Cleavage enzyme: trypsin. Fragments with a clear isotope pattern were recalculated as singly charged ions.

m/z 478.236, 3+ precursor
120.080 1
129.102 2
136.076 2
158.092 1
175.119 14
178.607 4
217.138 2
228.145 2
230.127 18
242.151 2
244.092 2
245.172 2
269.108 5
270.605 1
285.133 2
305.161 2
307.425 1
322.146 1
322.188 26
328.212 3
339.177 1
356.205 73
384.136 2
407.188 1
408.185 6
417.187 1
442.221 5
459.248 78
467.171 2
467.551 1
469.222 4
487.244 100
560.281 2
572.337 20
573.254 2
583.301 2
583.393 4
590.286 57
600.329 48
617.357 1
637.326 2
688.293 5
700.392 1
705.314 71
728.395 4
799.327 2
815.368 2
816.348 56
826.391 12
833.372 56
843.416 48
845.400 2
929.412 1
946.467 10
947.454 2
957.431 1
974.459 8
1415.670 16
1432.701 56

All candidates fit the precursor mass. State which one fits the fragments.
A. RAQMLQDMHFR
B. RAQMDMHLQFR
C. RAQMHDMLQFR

Candidate A. Count of matched b and y ions: 17 for A, 8 for B and 7 for C.

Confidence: 99%
Explained peaks: y1 +R (175.119) | y2 +F (322.188) | y3 +H (459.248) | y3++ (230.127) | y4 +M (590.286) | y5 +D (705.314) | y6 +Q (833.372) | y6++ (417.187) | y7 +L (946.467) | b2 +RA (228.145) | b3 +Q (356.205) | b3++ (178.607) | b4 +M (487.244) | b5 +L (600.329) | b6 +Q (728.395) | b7 +D (843.416) | b8 +M (974.459) | y1-NH3 (158.092) | y2-NH3 (305.161) | y3-NH3 (442.221) | y4-NH3 (573.254) | y5-NH3 (688.293) | y6-H2O (815.368) | y6-NH3 (816.348) | y6-H2O++ (408.185) | b3-NH3 (339.177) | b5-NH3 (583.301) | b7-NH3 (826.391) | b8-NH3 (957.431) | a3 (328.212) | a5 (572.337) | a6 (700.392) | precursor (1432.701) | int(LQ) (242.151) | int(QD) (244.092) | int(MH) (269.108) | int(HF) (285.133) | int(DMH) (384.136) | immonium F (120.080)